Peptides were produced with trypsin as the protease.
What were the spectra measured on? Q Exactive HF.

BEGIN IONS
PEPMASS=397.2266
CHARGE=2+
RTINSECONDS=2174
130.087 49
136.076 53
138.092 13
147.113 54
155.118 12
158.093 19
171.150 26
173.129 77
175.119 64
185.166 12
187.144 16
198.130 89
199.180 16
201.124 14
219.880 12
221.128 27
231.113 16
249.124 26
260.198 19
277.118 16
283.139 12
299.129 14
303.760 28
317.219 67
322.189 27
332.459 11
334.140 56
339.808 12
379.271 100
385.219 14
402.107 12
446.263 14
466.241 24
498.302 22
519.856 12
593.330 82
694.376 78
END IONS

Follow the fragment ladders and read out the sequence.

The precursor at m/z 397.2266 with charge 2+ has a neutral mass of 792.439 Da.

y ladder (C-terminus first), start = water + proton (19.018):
y1 147.113: +128.095 = K
y2 260.198: +113.085 = L/I
y3 317.219: +57.021 = G
y4 446.263: +129.044 = E
y5 593.330: +147.067 = F
y6 694.376: +101.046 = T
From the last y ion to the intact peptide (MH+): 99.07 = V

The assignment is VTFEGLK, and calculation gives its mass as 792.438 Da. These steps cannot tell L from I.

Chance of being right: 99%
Ion assignments:
* 147.113 = y1
* 260.198 = y2
* 317.219 = y3
* 446.263 = y4
* 593.330 = y5
* 694.376 = y6
* 201.124 = b2
* 130.087 = y1-NH3
* 173.129 = a2
* 334.140 = int(FEG)